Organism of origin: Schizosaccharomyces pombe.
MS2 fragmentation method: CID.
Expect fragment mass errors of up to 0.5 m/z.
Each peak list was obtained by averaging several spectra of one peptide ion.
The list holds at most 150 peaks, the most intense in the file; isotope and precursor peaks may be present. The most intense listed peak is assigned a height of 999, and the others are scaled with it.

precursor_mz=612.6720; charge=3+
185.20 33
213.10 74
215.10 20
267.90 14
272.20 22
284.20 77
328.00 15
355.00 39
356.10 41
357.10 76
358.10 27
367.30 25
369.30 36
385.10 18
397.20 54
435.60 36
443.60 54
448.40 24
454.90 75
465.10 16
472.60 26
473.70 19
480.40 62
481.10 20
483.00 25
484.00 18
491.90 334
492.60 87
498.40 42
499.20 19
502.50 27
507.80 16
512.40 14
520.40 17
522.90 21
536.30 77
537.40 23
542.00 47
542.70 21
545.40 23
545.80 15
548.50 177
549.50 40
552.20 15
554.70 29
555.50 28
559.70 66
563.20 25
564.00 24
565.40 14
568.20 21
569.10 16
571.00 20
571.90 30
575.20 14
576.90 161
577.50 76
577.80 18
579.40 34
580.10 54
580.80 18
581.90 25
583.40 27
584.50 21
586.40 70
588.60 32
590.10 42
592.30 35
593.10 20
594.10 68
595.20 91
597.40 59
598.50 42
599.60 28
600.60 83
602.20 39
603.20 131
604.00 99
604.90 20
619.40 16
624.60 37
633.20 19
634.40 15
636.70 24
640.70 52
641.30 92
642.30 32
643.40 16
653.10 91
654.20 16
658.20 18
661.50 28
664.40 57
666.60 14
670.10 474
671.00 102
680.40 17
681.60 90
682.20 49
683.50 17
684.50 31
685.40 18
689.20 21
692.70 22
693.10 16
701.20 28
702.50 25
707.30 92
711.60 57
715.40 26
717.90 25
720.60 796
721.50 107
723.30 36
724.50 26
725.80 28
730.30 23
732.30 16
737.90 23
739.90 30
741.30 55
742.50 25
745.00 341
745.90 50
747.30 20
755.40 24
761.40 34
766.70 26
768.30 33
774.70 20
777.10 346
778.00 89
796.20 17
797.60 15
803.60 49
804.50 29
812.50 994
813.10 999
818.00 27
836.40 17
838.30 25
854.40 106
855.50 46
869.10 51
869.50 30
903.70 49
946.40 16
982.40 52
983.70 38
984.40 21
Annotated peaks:
- 272.20: y2
- 491.90: y8++
- 548.50: y9++
- 576.90: y10++
- 641.30: y11++
- 670.10: y12++
- 720.60: y13++
- 777.10: y14++
- 812.50: y15++
- 213.10: b2
- 284.20: b3
- 397.20: b4
- 498.40: b5
- 854.40: b9
- 600.60: b12-H2O++
- 499.20: b5 iso1
- 855.50: b9 iso1
Suggested sequence: VLAITGEGLPHEFSIPR
Est. probability: 0.99
Modifications: none
Molecular formula: C84H134N22O24
Protein's organism: Schizosaccharomyces pombe
Order taken from the database: V1-L2, P10-I15, P16-R17